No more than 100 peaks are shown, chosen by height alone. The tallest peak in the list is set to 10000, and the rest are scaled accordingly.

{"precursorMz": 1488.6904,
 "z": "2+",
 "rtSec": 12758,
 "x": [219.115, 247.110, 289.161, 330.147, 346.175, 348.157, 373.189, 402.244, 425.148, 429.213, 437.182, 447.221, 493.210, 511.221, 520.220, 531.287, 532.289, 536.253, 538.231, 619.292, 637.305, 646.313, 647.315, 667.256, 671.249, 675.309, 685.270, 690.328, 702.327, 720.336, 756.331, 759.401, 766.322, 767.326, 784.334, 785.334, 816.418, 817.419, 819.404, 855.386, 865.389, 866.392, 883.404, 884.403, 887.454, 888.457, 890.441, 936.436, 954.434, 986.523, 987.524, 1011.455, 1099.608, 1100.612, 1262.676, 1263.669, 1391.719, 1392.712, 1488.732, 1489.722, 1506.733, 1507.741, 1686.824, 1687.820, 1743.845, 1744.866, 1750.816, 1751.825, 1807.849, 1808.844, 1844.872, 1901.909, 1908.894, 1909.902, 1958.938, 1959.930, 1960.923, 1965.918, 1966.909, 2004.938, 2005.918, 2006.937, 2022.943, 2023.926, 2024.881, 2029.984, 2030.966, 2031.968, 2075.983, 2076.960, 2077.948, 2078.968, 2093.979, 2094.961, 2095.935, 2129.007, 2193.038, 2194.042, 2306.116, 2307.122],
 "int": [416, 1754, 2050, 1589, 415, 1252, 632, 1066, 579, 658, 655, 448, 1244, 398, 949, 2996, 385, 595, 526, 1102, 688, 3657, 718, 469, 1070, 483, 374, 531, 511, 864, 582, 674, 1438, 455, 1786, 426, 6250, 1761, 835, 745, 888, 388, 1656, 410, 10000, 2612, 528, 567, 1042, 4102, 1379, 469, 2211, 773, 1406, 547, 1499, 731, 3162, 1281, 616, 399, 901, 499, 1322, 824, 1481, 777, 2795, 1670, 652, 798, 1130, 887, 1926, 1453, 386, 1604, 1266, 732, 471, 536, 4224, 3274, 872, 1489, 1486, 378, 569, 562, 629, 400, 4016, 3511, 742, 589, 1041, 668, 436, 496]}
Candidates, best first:
* M(+15.99)VTYC(+57.02)LVAGGTGPM(+15.99)DEYLVAGIDEINR: 99%
Mods: oxidation on M1, carbamidomethylation on C5 and oxidation on M14
Calculated mass: 2975.3715 Da
Cleavages seen: 23 of 26
Measured neutral mass: 2975.366 Da
Ions assigned: 887.454: y8+, 816.418: y7+, 2022.943: y19+, 986.523: y9+, 2093.979: y20+, 646.313: y5+, 531.287: y4+, 1807.849: y16+, 888.457: y8+ iso1, 1099.608: y10+, 289.161: y2+, 1958.938: y19-CH4SO+, 784.334: b6+, 817.419: y7+ iso1, 247.110: b2+, 1808.844: y16+ iso1, 883.404: b7+, 1965.918: y18+, 330.147: b3-H2O+, 1391.719: y12+, 2029.984: y20-CH4SO+, 1750.816: y15+, 1959.930: y19-CH4SO+ iso1, 766.322: b6-H2O+, 1262.676: y11+, 987.524: y9+ iso1, 1743.845: y16-CH4SO+, 1966.909: y18+ iso1, 348.157: b3+, 493.210: b4-H2O+, 1908.894: y17+, 671.249: b5+, 402.244: y3+, 954.434: b8+, 2193.038: y21+, 1686.824: y15-CH4SO+, 865.389: b7-H2O+, 1909.902: y17+ iso1, 720.336: b6-CH4SO+, 819.404: b7-CH4SO+, 1901.909: y18-CH4SO+, 1751.825: y15+ iso1, 1100.612: y10+ iso1, 2004.938: y19-H2O+, 1392.712: y12+ iso1, 647.315: y5+ iso1, 759.401: y6+, 2194.042: y21+ iso1, 437.182: internal-YC(+57.02)L, 373.189: internal-C(+57.02)LV, 2077.948: y20-NH3+ iso1, 1506.733: y13+, 536.253: internal-YC(+57.02)LV, 425.148: internal-TYC(+57.02), 2075.983: y20-H2O+, 936.436: b8-H2O+, 2076.960: y20-NH3+, 1263.669: y11+ iso1, 890.441: b8-CH4SO+, 538.231: internal-TYC(+57.02)L, 1687.820: y15-CH4SO+ iso1, 2307.122: y22+ iso1, 1011.455: b9+, 767.326: b6-H2O+ iso1, 447.221: b4-CH4SO+, 2306.116: y22+, 785.334: b6+ iso1, 219.115: a2+, 884.403: b7+ iso1, 2078.968: y20-NH3+ iso2, 1507.741: y13+ iso1, 511.221: b4+, 866.392: b7-H2O+ iso1, 1960.923: y19-CH4SO+ iso2, 532.289: y4+ iso1

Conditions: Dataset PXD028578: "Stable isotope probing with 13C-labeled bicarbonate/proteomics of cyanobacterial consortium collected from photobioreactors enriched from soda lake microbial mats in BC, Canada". Sample origin: Phormidium sp. OSCR. Experimental condition: material: cell pellet; treatment: 13C-bicarbonate (2% 13C); setting: stirred photobioreactor, 16:8 h light:dark. The proteins were cleaved with trypsin. Which instrument and fragmentation? Q Exactive and HCD.